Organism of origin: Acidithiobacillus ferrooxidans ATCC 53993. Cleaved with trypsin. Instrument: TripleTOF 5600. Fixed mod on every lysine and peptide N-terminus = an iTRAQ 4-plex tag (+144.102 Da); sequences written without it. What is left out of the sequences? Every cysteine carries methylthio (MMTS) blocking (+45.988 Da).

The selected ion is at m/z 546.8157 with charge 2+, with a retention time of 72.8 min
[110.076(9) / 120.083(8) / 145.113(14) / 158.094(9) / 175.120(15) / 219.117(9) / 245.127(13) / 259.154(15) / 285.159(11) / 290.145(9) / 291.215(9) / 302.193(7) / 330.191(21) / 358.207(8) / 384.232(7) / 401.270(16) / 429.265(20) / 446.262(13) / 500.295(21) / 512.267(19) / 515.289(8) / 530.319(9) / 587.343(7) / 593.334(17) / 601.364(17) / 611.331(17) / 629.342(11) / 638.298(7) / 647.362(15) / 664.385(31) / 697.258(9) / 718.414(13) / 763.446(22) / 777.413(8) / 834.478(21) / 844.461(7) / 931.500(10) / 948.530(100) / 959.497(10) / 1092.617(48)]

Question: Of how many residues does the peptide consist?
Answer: Residues: 9.

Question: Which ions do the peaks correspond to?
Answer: 175.120 is y1, 593.334 is y5, 664.385 is y6, 763.446 is y7, 834.478 is y8, 259.154 is b1, 330.191 is b2, 429.265 is b3, 500.295 is b4, 647.362 is b5, 718.414 is b6, 158.094 is y1-NH3, 245.127 is y2-NH3, 358.207 is y3-NH3, 629.342 is b5-H2O, 302.193 is a2, 401.270 is a3, 120.083 is immonium F

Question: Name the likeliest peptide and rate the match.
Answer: NAVAFALSR 0.99

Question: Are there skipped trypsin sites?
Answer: No.

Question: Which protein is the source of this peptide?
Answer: Uroporphyrinogen-III synthase (DN052_12690, A0A2W1KF24), residues 70 to 78 (other genes whose proteins hold it: 1).

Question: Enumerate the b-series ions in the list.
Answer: b1, b2, b3, b4, b5 and b6.